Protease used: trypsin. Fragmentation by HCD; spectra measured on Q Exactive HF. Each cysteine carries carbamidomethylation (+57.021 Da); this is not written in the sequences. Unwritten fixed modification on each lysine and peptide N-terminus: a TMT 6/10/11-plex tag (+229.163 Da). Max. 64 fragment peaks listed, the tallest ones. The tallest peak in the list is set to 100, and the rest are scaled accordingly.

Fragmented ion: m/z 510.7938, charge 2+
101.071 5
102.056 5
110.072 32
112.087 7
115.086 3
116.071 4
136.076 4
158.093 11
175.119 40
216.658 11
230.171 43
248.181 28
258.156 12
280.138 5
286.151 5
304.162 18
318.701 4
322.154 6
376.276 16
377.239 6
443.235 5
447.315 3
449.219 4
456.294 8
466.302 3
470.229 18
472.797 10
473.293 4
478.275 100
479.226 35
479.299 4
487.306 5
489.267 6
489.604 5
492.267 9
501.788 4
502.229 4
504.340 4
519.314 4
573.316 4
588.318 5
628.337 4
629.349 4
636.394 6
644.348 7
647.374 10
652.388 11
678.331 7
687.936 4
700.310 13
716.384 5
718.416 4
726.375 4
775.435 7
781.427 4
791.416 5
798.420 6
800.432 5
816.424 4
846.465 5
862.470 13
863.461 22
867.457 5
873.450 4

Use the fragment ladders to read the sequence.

At charge 2+, a precursor m/z of 510.7938 gives a neutral mass of 1019.573 Da.

The y-ion series, read from the C-terminus, with a start of 19.018 (water plus a proton):
y1 175.119: +156.101 = R
y 573.316: +398.197 = unidentified residues
y 644.348: +71.032 = A
Between the last y ion and the whole peptide (MH+): 376.23 = F with the terminal +229.16

b ions, from the N-terminus, starting at a proton (1.007):
b1 377.239: +376.232 = F with the terminal +229.16
b3 519.314: +142.075 = maybe A + A
b4 647.374: +128.060 = Q
b5 718.416: +71.042 = A
b6 775.435: +57.019 = G
b7 846.465: +71.030 = A
The whole peptide (MH+ - H2O) lies 156.10 above the last b ion, matching R

Joining the ladders at b 519.314 and y 573.316: 71.04 = A

Record: peptide FAAQAGAR, matched; mass 1019.572 Da, calculated.

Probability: 0.99
What each peak is:
230.171: tag ion
175.119: y1
158.093: y1-NH3
647.374: b4
644.348: y7
775.435: b6
112.087: imm R-NH3
377.239: b1
101.071: imm Q
846.465: b7
286.151: y3-NH3
718.416: b5
519.314: b3
573.316: y6
501.788: precursor-H2O++